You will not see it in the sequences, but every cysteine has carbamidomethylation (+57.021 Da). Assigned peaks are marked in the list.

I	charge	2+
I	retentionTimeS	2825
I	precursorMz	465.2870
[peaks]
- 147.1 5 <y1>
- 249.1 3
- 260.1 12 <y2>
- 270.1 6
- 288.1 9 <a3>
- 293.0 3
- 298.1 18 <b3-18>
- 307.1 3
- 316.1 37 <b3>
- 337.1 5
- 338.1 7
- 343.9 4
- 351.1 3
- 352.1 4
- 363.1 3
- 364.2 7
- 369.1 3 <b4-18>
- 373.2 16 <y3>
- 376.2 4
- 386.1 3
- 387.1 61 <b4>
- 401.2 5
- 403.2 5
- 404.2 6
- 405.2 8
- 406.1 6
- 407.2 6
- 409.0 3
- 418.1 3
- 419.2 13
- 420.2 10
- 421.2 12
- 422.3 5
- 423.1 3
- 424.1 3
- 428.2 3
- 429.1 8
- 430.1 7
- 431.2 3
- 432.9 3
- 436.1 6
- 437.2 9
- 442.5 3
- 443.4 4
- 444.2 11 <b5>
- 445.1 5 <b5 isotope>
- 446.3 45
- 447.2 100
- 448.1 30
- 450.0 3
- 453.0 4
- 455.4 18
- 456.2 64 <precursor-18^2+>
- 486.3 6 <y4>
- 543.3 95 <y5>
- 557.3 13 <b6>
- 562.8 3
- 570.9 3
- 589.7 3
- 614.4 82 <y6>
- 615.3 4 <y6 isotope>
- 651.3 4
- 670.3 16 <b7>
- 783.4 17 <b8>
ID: [+27.9949]-SSIAGLLLK
Confidence in the match: high, 90%
Elemental formula: C42H76N10O13 | Theoretical neutral mass: 928.5593 Da | Precursor error: +0.1 ppm | Explained intensity: 54% | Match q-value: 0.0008 | Taxon: Homo sapiens | Precursor neutral mass: 928.559 Da | Order not fixed by the main ion series: S1-I3

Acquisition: Organism of origin: Homo sapiens. Cells expressing Flag-p62-K264Q lysed in NP40 buffer; Flag-M2 bead affinity purification; interacting proteins identified by LC-MS/MS on an LTQ Orbitrap Elite. Sample details: material: cells; genotype: Flag-p62 K264Q (acetylation-mimic) expression; treatment: pull-down bait Flag-p62-K264Q; extract: Flag-M2 affinity purification. The peptides result from digestion with trypsin. Setup: LTQ Orbitrap Elite, CID. Fragment m/z values are accurate only to about 0.5.